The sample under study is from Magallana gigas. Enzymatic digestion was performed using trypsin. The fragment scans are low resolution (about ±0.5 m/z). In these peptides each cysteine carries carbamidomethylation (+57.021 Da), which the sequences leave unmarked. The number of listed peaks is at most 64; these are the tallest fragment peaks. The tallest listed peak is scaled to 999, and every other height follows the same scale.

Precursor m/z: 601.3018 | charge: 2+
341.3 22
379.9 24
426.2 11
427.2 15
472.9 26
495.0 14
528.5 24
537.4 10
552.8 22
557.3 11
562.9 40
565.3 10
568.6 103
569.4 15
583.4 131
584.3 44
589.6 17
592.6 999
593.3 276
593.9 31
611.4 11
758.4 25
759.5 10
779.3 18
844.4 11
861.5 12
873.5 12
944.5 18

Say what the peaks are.
341.3  y3
379.9  y6++
472.9  y8++
592.6  precursor-H2O++
593.3  precursor-NH3++
758.4  y6
759.5  y6 iso1

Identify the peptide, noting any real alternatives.
QEADFNRPPK
How sure: firm, 99%
Next best: n/a

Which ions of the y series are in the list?
y3, y6 and y8.